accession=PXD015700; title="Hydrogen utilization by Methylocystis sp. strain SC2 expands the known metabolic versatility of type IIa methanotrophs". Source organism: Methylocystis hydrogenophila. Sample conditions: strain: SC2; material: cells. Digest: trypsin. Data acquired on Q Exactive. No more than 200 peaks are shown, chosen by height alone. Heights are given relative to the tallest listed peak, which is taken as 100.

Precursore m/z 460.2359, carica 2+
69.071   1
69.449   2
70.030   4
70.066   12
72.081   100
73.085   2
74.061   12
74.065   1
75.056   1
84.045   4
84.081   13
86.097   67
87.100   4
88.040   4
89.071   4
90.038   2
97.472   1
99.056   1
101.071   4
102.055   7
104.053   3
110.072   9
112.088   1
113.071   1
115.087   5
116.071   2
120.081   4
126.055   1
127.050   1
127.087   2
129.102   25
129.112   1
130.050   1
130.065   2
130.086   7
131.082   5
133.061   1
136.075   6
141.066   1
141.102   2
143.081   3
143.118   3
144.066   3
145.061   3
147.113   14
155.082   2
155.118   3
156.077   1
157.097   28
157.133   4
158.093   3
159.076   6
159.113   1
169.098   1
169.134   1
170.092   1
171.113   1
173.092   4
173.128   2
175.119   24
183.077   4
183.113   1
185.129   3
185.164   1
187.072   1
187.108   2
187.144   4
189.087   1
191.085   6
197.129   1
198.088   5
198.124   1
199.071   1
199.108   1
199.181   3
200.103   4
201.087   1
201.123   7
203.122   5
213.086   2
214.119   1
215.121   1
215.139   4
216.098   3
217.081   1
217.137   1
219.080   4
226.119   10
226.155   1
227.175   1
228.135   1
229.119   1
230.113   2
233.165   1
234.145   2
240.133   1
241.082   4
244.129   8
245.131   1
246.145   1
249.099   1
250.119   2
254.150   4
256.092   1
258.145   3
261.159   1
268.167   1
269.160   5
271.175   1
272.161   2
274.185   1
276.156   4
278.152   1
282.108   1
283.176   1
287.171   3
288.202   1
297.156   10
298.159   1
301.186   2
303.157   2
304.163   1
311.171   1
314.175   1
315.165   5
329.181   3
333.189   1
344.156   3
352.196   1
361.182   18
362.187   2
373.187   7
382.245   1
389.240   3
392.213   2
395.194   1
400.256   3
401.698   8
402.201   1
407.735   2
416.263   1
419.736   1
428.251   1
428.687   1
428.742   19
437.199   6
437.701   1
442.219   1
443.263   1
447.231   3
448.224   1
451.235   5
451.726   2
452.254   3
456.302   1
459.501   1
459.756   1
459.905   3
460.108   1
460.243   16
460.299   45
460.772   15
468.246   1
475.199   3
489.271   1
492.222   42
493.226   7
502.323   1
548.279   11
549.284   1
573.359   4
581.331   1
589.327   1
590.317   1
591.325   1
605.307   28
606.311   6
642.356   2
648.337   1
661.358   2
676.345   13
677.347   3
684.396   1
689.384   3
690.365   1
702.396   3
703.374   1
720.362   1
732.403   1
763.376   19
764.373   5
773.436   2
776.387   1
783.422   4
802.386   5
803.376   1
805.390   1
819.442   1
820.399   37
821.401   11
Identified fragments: 175.119: y1 +R, 361.182: y3 +GE, 492.222: y4 +M, 605.307: y5 +I, 303.157: y5^2, 676.345: y6 +A, 763.376: y7 +S, 820.399: y8 +G, 157.097: b2 +VG, 244.129: b3 +S, 315.165: b4 +A, 428.251: b5 +I, 158.093: y1-17, 344.156: y3-17, 475.199: y4-17, 373.187: y7-18^2, 802.386: y8-18, 803.376: y8-17, 401.698: y8-18^2, 226.119: b3-18, 297.156: b4-18, 129.102: a2, 287.171: a4, 400.256: a5, 451.235: p-18^2, 451.726: p-17^2, 127.050: int. GS-18, 131.082: int. SA-28, 141.066: int. SA-18, 145.061: int. GS, 157.133: int. AI-28, 159.076: int. SA, 185.129: int. AI, 187.072: int. GE, 198.088: int. GSA-18, 216.098: int. GSA, 217.137: int. IM-28, 245.131: int. IM, 254.150: int. SAI-18, 272.161: int. SAI, 329.181: int. GSAI, 72.081: immonium V, 84.045: immonium E-18, 86.097: immonium L/I, 102.055: immonium E, 104.053: immonium M, 112.088: immonium R-17, 129.112: immonium R, 73.085: immonium V M+1, 87.100: immonium L/I M+1, 298.159: b4-18 M+1, 362.187: y3 M+1, 402.201: y8-18^2 M+1, 493.226: y4 M+1, 606.311: y5 M+1, 677.347: y6 M+1, 764.373: y7 M+1, 821.401: y8 M+1
Possible identities:
1. VGSAIMGER - almost certain
Error: -2.2 ppm
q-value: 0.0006
Stretches of unproven order: G7-E8
Likely interfering peptide: M[Oxidation]AEALIEK/2 at m/z 460.74, with 147.113: y1, 219.080: b2, 276.156: y2, 389.240: y3, 502.323: y4, 573.359: y5, 773.436: y7